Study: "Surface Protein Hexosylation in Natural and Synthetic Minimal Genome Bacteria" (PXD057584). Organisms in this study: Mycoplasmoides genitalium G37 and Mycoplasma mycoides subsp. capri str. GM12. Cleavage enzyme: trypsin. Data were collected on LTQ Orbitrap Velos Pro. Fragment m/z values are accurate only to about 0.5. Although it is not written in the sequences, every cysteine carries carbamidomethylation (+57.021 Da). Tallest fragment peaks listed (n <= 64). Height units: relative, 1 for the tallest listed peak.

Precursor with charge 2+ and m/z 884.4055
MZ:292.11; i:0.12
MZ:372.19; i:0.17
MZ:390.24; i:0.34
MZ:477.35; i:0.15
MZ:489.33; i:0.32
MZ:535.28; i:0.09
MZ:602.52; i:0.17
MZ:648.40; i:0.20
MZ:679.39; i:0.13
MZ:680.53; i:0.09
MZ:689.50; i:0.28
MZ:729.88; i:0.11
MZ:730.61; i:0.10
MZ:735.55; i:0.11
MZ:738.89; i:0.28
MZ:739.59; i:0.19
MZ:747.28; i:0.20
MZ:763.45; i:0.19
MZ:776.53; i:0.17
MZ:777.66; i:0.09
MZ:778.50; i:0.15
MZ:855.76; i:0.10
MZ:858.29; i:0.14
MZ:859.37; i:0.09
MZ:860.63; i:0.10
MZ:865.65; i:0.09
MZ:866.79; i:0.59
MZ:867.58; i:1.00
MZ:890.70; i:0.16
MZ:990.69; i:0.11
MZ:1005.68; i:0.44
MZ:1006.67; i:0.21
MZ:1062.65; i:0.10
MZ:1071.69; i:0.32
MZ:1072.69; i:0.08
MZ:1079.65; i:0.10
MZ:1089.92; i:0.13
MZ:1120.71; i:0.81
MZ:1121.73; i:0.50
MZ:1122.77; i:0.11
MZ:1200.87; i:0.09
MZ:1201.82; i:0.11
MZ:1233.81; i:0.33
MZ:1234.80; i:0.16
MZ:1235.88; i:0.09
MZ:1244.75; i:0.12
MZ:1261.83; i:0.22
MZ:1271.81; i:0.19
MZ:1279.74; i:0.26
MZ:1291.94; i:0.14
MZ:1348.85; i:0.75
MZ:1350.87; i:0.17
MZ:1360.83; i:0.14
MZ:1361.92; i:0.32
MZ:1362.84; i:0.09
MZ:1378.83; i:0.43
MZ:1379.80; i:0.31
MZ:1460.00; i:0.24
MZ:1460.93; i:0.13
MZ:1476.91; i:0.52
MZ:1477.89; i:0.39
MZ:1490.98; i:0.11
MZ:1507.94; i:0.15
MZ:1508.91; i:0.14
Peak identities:
| m/z | ion |
|---|---|
| 390.24 | y3 |
| 489.33 | y4 |
| 535.28 | b4 |
| 602.52 | y5 |
| 648.40 | b5 |
| 689.50 | y6 |
| 735.55 | a6 |
| 763.45 | b6 |
| 776.53 | y7 |
| 777.66 | y7 iso1 |
| 890.70 | y8 |
| 1005.68 | y9 |
| 1006.67 | y9 iso1 |
| 1062.65 | b9-NH3 |
| 1079.65 | b9 |
| 1120.71 | y10 |
| 1121.73 | y10 iso1 |
| 1233.81 | y11 |
| 1234.80 | y11 iso1 |
| 1279.74 | b11 |
| 1348.85 | y12 |
| 1360.83 | b12-H2O |
| 1378.83 | b12 |
| 1379.80 | b12 iso1 |
| 1476.91 | y13 |
| 1477.89 | y13 iso1 |
| 1507.94 | b13 |
| 1508.91 | b13 iso1 |
Shortlist: {"YQQDLDDNSSLVEKN": "near certain, 99%"}
Molecular formula: C73H114N20O31 | Error: +0.3 ppm | Matched intensity: 54% | Bonds covered: 12 of 14 | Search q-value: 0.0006 | From protein: Uncharacterized protein (TS59_0589, A0AAE2JTM4) | Termini: one end was not made by the enzyme | Residues the ladder does not order: Y1-Q2, K14-N15